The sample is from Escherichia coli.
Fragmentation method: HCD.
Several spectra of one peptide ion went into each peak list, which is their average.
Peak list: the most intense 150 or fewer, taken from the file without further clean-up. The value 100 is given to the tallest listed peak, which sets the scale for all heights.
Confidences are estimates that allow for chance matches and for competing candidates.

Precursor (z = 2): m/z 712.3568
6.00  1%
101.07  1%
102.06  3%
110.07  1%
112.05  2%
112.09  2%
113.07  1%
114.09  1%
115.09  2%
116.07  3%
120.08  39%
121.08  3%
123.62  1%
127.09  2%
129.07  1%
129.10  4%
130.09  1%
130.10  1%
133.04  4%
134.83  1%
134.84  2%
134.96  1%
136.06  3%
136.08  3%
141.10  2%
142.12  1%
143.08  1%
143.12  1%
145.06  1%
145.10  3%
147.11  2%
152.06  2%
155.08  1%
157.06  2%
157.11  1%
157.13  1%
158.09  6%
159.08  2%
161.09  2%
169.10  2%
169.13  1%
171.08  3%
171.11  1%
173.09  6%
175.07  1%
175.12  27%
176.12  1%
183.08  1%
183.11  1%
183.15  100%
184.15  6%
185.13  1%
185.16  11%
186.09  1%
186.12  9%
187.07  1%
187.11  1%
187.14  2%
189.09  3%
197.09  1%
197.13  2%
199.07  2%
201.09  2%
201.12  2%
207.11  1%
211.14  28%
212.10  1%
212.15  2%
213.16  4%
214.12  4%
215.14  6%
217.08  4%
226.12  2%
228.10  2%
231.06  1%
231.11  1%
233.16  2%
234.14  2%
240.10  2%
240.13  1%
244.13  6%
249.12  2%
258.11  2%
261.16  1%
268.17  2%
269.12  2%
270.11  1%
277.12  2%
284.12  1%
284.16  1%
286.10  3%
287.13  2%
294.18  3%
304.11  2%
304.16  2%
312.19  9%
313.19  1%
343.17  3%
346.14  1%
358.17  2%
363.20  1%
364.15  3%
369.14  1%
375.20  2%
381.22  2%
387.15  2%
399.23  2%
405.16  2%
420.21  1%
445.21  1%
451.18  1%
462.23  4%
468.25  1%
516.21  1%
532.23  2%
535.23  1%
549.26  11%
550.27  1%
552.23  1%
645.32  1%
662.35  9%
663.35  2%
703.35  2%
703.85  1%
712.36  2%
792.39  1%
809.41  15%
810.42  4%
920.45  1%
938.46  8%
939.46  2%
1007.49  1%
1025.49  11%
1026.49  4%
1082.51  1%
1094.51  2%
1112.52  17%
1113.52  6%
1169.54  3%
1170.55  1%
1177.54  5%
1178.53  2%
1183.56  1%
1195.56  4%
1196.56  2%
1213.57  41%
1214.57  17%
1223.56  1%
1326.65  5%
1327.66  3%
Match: PITSSEFLSSAER [99%]
Explained intensity: 77%
Backbone bonds with an ion: 12 of 12
Ion assignments: 175.12: y1, 304.16: y2, 375.20: y3, 462.23: y4, 549.26: y5, 662.35: y6, 809.41: y7, 938.46: y8, 1025.49: y9, 1112.52: y10, 1213.57: y11, 1326.65: y12, 211.14: b2, 312.19: b3, 399.23: b4, 157.11: y1-H2O, 158.09: y1-NH3, 287.13: y2-NH3, 358.17: y3-NH3, 445.21: y4-NH3, 532.23: y5-NH3, 645.32: y6-NH3, 792.39: y7-NH3, 920.45: y8-H2O, 1007.49: y9-H2O, 1094.51: y10-H2O, 1195.56: y11-H2O, 294.18: b3-H2O, 381.22: b4-H2O, 468.25: b5-H2O, 183.15: a2, 703.35: parent-H2O(2+), 712.36: parent(2+), 157.06: internal SS-H2O, 159.08: internal SA, 161.09: internal TS-CO, 171.08: internal TS-H2O, 173.09: internal AE-CO, 175.07: internal SS, 183.08: internal AE-H2O, 183.11: internal LS-H2O, 187.14: internal IT-CO, 189.09: internal TS, 197.13: internal IT-H2O, 199.07: internal SE-H2O, 201.09: internal AE, 201.12: internal LS, 215.14: internal IT, 217.08: internal SE, 233.16: internal FL-CO, 249.12: internal EF-CO, 261.16: internal FL, 277.12: internal EF, 286.10: internal SSE-H2O, 304.11: internal SSE, 346.14: internal SEF-H2O, 364.15: internal SEF, 405.16: internal TSSE, 451.18: internal SSEF, 102.06: imm. E, 112.09: imm. R-NH3, 120.08: imm. F, 121.08: imm. F isotope, 176.12: y1 isotope, 184.15: a2 isotope, 212.15: b2 isotope, 313.19: b3 isotope, 550.27: y5 isotope, 663.35: y6 isotope, 703.85: parent-H2O(2+) isotope, 810.42: y7 isotope, 939.46: y8 isotope, 1026.49: y9 isotope, 1113.52: y10 isotope, 1196.56: y11-H2O isotope, 1214.57: y11 isotope, 1327.66: y12 isotope